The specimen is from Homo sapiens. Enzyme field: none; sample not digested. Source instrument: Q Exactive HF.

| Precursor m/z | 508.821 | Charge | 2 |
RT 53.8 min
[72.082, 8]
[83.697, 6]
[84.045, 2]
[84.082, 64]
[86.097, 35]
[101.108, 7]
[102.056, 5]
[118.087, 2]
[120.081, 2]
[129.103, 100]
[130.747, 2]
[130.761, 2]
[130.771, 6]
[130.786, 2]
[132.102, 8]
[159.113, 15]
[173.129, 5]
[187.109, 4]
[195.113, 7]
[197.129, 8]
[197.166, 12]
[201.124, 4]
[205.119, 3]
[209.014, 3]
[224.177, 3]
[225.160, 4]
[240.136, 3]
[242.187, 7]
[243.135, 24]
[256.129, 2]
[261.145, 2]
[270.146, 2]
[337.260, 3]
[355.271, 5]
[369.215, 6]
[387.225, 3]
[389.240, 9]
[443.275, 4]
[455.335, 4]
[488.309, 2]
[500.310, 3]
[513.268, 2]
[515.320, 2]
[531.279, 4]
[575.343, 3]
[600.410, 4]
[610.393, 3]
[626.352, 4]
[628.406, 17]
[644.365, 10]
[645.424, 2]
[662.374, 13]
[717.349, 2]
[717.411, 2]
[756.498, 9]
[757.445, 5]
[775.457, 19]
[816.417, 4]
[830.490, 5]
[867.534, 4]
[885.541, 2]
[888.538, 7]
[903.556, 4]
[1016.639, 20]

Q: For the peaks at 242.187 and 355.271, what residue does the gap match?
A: A difference of 113.084 is observed; it matches leucine or isoleucine (L/I), residue mass 113.084.

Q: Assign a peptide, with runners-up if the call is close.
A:
* KLLSSVKEI [secure, 99%]

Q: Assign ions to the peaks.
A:
  84.082 imm. K-NH3
  86.097 imm. L/I
  243.135 y2-H2O
  1016.639 parent
  775.457 y7
  628.406 b6
  662.374 y6
  644.365 y6-H2O
  756.498 b7
  389.240 y3
  132.102 y1
  72.082 imm. V
  888.538 y8
  242.187 b2
  101.108 a1
  355.271 b3
  757.445 y7-H2O
  102.056 imm. E
  600.410 a6
  867.534 b8-H2O
  225.160 b2-NH3
  443.275 b8²⁺
  610.393 b6-H2O
  337.260 b3-H2O
  500.310 parent-NH3²⁺
  387.225 internal LSSV
  575.343 y5
  224.177 b2-H2O
  488.309 y4
  84.045 imm. E-H2O
  261.145 y2
  885.541 b8